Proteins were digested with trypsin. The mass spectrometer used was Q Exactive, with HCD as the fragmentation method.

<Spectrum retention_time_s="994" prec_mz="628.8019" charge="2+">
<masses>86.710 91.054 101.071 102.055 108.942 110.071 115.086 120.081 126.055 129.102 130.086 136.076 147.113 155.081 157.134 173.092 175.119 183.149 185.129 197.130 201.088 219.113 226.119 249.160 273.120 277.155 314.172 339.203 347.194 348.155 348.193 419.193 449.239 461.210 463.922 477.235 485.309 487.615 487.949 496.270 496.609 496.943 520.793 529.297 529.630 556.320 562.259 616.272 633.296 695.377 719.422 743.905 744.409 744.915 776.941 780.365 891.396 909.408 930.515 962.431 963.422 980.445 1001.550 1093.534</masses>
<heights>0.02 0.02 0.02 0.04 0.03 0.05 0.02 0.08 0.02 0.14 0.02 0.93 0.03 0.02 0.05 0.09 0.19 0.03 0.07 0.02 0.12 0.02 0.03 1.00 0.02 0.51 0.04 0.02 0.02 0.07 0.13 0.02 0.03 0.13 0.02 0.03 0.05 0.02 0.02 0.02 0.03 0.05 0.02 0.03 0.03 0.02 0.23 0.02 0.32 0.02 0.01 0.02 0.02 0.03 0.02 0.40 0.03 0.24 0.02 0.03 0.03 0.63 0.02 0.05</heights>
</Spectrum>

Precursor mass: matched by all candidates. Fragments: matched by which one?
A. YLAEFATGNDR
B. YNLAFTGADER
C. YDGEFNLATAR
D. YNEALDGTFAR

YLAEFATGNDR, listed as A. Series b and y, matched ions: 11 for A, 3 for B, 2 for C and 2 for D.

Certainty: 99%
Fragment assignments: imm E (102.055), imm F (120.081), imm Y (136.076), internal-AT-H2O (155.081), internal-LA-CO (157.134), internal-AT (173.092), y1 (175.119), internal-LA (185.129), internal-AE (201.088), internal-FA (219.113), a2 (249.160), y2-NH3 (273.120), b2 (277.155), internal-LAE (314.172), internal-AEF (348.155), b3 (348.193), internal-AEFA (419.193), a4 (449.239), y4 (461.210), b4 (477.235), y5 (562.259), y6-NH3 (616.272), y6 (633.296), y7 (780.365), y8-H2O (891.396), y8 (909.408), y9-H2O (962.431), y9-NH3 (963.422), y9 (980.445), y10 (1093.534)